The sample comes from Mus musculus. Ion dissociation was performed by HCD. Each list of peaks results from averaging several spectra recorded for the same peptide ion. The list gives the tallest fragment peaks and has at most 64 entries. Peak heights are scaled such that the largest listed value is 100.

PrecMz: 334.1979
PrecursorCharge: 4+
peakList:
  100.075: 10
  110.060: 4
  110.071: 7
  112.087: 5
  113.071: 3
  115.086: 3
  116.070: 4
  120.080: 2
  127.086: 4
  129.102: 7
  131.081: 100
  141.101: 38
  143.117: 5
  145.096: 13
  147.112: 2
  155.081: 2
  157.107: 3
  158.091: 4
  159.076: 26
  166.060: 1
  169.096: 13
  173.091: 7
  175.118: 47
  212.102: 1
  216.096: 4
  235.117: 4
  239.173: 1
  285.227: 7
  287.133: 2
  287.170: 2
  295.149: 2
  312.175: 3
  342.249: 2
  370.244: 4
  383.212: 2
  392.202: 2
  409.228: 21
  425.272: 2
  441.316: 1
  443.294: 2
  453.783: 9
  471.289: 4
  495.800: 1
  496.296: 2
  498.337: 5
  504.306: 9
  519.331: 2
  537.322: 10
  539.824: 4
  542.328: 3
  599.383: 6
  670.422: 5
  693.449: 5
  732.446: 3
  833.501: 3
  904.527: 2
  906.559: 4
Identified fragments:
imm(H) 110.071
imm(R-NH3) 112.087
a2 131.081
internal AP-CO 141.101
y1-H2O 157.107
y1-NH3 158.091
b2 159.076
internal AP 169.096
y1 175.118
internal PH 235.117
y2-NH3 295.149
y2 312.175
y3-NH3 392.202
y3 409.228
y4 537.322
y10^2 539.824
Best hit: SAPSIGGVKKPHR (very high)
Explained intensity: 65% | Cleavages seen: 6 of 12 | Order not shown by the fragments: S1-A2, S4-K9